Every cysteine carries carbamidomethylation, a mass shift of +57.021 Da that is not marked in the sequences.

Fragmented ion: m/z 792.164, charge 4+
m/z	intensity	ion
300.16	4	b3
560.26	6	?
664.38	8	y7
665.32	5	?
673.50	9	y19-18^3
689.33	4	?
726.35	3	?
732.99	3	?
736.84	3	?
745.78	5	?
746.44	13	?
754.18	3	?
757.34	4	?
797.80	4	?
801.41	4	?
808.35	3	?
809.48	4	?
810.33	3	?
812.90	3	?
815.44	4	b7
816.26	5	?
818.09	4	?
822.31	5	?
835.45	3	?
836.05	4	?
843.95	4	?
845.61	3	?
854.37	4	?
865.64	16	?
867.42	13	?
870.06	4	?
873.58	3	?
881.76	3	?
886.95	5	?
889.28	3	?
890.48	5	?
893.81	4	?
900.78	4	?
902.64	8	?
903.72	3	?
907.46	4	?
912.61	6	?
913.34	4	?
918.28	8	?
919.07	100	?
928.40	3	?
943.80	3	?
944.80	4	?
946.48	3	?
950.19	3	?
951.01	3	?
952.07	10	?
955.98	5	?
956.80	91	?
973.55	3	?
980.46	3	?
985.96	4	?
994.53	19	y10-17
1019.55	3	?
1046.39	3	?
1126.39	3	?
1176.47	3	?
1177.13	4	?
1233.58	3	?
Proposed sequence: DALLCEITTLASVYHKLPESFIGQGKFGA
Posterior probability: 0.90
Mods: only the fixed ones
Elemental formula: C144H225N35O43S
Calculated monoisotopic mass: 3164.6216 Da
Bond coverage: 3 of 28
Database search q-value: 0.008
Protein match: AP-1 complex subunit beta-1 (apl2, O43079)
Residues: 564-592
Neutral mass: 3164.627 Da
Residues whose order the peaks leave open: D1-L3, L4-I7, T8-I22, G23-A29

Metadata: Organism(s): Schizosaccharomyces pombe OY26. Sample details: strain: oy26; material: whole cell lysate; extract: in-gel digest with AspN. Proteins were digested with Asp-N. These are CID spectra acquired on LTQ Orbitrap Elite. MS2 resolution: low (0.5 m/z tolerance).